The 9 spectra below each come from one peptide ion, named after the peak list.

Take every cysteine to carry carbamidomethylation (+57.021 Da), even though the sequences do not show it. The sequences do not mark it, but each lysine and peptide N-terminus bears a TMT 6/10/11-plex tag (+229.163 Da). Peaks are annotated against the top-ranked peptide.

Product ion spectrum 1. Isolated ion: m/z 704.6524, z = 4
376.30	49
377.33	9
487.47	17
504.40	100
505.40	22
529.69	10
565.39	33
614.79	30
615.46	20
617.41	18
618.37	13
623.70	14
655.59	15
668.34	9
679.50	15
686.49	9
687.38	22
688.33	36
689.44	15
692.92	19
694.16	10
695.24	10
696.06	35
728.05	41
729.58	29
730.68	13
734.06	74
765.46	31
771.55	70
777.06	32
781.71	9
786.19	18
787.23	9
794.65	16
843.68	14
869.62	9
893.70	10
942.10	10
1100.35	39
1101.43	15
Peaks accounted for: 376.30 (y1+), 377.33 (y1+ 13C), 504.40 (y2+), 505.40 (y2+ 13C), 617.41 (y3+), 687.38 (a5+), 688.33 (y4+), 689.44 (y4+ 13C), 729.58 (b12++), 777.06 (b13-H2O++), 786.19 (b13++ or y12-NH3++), 794.65 (y12++), 893.70 (b15++), 1100.35 (b19++)
Proposed sequence: EEVAGTLEAVQTIQSITQALQK
ID confidence: highly likely
Also possible: none

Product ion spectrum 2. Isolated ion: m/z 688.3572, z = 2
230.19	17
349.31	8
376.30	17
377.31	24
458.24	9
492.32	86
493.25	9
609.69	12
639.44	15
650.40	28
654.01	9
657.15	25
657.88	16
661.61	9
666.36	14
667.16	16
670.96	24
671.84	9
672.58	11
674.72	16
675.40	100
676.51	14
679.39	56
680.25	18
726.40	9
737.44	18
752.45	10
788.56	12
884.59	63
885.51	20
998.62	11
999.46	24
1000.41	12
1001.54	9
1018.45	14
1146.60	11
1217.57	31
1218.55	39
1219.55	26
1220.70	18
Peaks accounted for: 349.31 (a1+), 376.30 (y1+), 377.31 (b1+), 492.32 (b2+), 493.25 (b2+ 13C), 639.44 (b3+), 650.40 (y3+), 679.39 (p-H2O++), 726.40 (b4+), 737.44 (y4+), 884.59 (y5+), 885.51 (y5+ 13C), 999.46 (y6+)
Proposed sequence: FDFSCNK
ID confidence: almost certain
Also possible: none

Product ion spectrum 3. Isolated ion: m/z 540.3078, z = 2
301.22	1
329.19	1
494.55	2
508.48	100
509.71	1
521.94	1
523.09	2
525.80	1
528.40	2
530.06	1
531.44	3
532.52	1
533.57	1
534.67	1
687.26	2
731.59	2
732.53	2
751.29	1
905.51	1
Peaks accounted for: 531.44 (p-H2O++)
Proposed sequence: VM(ox)VTSAAR
ID confidence: highly likely
Also possible: none

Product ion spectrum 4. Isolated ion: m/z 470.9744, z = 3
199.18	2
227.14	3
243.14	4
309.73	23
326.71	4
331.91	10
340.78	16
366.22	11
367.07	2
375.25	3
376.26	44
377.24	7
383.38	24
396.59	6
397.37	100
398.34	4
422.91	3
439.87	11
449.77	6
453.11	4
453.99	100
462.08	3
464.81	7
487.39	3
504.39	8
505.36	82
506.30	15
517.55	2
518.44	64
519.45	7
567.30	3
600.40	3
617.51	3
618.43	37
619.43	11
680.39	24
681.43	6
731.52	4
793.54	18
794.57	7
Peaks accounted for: 309.73 (y3++), 331.91 (b4-H2O++), 340.78 (b4++), 366.22 (y4++), 376.26 (y1+), 377.24 (y1+ 13C), 397.37 (b5++), 422.91 (y5++), 453.99 (b6++), 487.39 (y2-H2O+), 505.36 (y2+), 506.30 (y2+ 13C), 518.44 (b7++), 567.30 (b3+), 600.40 (y3-H2O+), 618.43 (y3+), 619.43 (y3+ 13C), 680.39 (b4+), 681.43 (b4+ 13C), 731.52 (y4+), 793.54 (b5+), 794.57 (b5+ 13C)
Proposed sequence: HLSIILEK
ID confidence: almost certain
Also possible: none

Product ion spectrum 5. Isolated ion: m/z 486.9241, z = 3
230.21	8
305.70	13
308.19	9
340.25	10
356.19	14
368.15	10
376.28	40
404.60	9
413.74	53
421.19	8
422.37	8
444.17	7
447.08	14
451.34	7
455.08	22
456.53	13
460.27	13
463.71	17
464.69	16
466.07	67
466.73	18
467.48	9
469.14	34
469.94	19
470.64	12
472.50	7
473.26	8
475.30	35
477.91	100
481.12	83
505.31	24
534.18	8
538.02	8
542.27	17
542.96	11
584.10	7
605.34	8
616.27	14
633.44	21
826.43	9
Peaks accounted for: 305.70 (b3++), 356.19 (b4++), 376.28 (y1+), 413.74 (b5++), 477.91 (b6++), 481.12 (p-H2O+++), 505.31 (y2+), 538.02 (y7-H2O++), 542.27 (b7++), 616.27 (y3-NH3+), 633.44 (y3+), 826.43 (b5+)
Proposed sequence: HQDTDQEK
ID confidence: almost certain
Also possible: none

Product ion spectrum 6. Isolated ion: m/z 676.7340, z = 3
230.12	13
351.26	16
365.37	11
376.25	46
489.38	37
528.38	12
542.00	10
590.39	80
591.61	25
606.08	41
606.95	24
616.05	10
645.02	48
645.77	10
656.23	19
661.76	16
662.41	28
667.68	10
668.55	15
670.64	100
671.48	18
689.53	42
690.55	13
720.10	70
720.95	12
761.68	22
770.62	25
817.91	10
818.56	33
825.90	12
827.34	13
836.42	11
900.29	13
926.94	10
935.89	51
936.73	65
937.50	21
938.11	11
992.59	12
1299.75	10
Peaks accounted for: 365.37 (b4++), 376.25 (y1+), 489.38 (y2+), 542.00 (b9++), 590.39 (y3+), 606.08 (b10++), 670.64 (b11++), 689.53 (y4+), 690.55 (y4+ 13C), 720.10 (b12++), 761.68 (b13-H2O++), 770.62 (b13++), 817.91 (b14-H2O++), 818.56 (y5+), 827.34 (b14++), 1299.75 (y11+)
Proposed sequence: TLREPGAGAQEVTLK
ID confidence: almost certain
Also possible: none

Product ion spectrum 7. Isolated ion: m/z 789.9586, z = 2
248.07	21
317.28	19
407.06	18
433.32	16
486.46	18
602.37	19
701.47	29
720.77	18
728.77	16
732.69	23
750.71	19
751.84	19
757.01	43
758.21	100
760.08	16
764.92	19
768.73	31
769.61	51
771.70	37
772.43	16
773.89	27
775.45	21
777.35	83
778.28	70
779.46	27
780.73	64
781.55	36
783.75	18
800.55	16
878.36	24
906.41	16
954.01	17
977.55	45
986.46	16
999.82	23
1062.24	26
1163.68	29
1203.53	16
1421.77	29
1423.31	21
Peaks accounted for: 317.28 (b1+), 602.37 (b4+), 701.47 (b5+), 777.35 (y5+), 780.73 (p-H2O++), 878.36 (y6+), 977.55 (y7+), 1163.68 (y9+), 1203.53 (b10+)
Proposed sequence: SVSVVTGSEQK
ID confidence: almost certain
Also possible: none

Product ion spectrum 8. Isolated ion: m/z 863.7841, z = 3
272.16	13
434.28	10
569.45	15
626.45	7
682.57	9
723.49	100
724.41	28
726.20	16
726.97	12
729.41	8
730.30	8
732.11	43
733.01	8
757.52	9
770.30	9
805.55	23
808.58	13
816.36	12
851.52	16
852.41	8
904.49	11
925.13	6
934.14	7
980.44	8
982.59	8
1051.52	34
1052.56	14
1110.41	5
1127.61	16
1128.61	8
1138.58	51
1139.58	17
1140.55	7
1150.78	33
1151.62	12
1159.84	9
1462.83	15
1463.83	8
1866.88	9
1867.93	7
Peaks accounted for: 272.16 (y2+), 569.45 (y5+), 682.57 (b10++), 723.49 (y7+), 724.41 (y7+ 13C), 726.20 (y13++), 729.41 (a5+), 732.11 (b11++), 757.52 (b5+), 770.30 (y14++), 805.55 (b12++), 851.52 (y8+), 852.41 (y8+ 13C), 904.49 (b6+), 925.13 (b14-H2O++), 934.14 (b14++), 980.44 (y9+), 1051.52 (b7+), 1052.56 (b7+ 13C), 1127.61 (y10+), 1128.61 (y10+ 13C), 1138.58 (b8+), 1139.58 (b8+ 13C), 1150.78 (b19-H2O++), 1159.84 (b19++), 1462.83 (b11+), 1463.83 (b11+ 13C), 1866.88 (b14+), 1867.93 (b14+ 13C)
Proposed sequence: VAPEMFFSPQVFEQPGPSIPR
ID confidence: almost certain
Also possible: none

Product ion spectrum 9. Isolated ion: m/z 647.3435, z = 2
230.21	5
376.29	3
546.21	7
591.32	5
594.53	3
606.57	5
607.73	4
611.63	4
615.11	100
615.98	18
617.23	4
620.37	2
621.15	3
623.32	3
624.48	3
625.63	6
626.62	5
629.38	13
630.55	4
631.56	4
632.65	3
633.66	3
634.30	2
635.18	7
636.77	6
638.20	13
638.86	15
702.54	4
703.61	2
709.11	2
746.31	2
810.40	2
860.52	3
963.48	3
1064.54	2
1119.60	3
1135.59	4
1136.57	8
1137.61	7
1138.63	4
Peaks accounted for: 546.21 (b3+), 617.23 (y6-H2O+), 635.18 (y6+), 638.20 (p-H2O++), 746.31 (b5+), 860.52 (b7+), 1119.60 (b9+)
Proposed sequence: TSQLSGGMQR
ID confidence: highly likely
Also possible: none

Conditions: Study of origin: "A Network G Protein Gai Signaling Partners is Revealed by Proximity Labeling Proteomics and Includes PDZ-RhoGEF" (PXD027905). The sample material stems from Homo sapiens. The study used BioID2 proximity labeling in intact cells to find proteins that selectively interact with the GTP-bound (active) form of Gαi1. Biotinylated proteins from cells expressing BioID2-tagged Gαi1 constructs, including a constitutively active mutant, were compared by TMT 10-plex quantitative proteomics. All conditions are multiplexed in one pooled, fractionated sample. Proteolysis: trypsin. Spectra from Orbitrap Fusion, fragmentation method CID. Fragment m/z values are accurate only to about 0.5.